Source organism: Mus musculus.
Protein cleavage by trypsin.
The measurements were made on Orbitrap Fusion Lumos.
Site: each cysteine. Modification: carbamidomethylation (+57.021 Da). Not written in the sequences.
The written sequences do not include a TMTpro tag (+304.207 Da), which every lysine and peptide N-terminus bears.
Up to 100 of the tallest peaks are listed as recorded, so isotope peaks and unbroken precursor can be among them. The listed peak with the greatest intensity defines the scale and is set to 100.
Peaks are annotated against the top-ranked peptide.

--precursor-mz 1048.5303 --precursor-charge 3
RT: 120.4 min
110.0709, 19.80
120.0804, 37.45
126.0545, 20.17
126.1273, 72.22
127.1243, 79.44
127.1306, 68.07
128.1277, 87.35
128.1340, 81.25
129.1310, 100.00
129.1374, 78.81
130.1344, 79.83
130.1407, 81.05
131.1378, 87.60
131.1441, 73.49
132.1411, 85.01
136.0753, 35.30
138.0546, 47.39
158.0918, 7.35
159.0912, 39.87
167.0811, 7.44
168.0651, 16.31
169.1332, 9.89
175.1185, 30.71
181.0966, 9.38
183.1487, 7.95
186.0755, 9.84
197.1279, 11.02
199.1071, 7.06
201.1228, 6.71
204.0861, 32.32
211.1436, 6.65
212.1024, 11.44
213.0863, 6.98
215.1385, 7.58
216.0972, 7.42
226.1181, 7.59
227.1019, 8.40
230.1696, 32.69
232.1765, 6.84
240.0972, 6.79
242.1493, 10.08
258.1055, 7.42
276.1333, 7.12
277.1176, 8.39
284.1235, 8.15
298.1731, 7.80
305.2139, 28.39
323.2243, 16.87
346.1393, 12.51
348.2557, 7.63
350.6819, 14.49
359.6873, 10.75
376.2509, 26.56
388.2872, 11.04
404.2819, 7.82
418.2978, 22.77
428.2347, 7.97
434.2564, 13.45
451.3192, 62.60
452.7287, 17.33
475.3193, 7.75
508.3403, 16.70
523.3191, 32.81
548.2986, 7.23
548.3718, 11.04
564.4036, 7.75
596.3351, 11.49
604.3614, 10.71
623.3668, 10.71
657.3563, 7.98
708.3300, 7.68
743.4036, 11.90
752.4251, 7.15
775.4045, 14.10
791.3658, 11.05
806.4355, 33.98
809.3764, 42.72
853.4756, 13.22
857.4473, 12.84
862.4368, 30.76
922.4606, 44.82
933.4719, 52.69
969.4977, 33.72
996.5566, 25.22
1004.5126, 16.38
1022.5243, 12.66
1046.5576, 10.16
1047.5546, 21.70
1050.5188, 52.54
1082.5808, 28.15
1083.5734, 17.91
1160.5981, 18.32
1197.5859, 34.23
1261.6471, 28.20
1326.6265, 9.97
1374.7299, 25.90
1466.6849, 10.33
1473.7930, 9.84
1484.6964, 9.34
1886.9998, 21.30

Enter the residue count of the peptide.
25 residues in total.

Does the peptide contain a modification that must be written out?
Modifications to report: none.

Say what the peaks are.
{"175.1185": "y1", "775.4045": "y7", "862.4368": "y8", "933.4719": "y9", "1046.5576": "y10", "1160.5981": "y11", "1261.6471": "y12", "1374.7299": "y13", "1473.7930": "y14", "434.2564": "b1", "548.2986": "b2", "708.3300": "b3", "809.3764": "b4", "922.4606": "b5", "1050.5188": "b6", "1197.5859": "b7", "1326.6265": "b8", "1484.6964": "b10", "158.0918": "y1-NH3", "857.4473": "y16-NH3^2", "791.3658": "b4-H2O", "1466.6849": "b10-H2O", "1022.5243": "a6", "216.0972": "ASG internal", "120.0804": "imm. F", "159.0912": "imm. W", "305.2139": "tag ion", "126.1273": "reporter", "127.1243": "reporter", "127.1306": "reporter", "128.1277": "reporter", "128.1340": "reporter", "129.1310": "reporter", "129.1374": "reporter", "130.1344": "reporter", "130.1407": "reporter", "131.1378": "reporter", "131.1441": "reporter", "132.1411": "reporter"}

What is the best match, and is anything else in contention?
ENCTLQFESAWVLTNIASGNSLQTR, almost certain

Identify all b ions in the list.
b1, b2, b3, b4, b5, b6, b7, b8 and b10.

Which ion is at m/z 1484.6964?
m/z: 1484.6964 | Ion: b10 | Description: the first 10 residues (ENCTLQFESA), charge 1+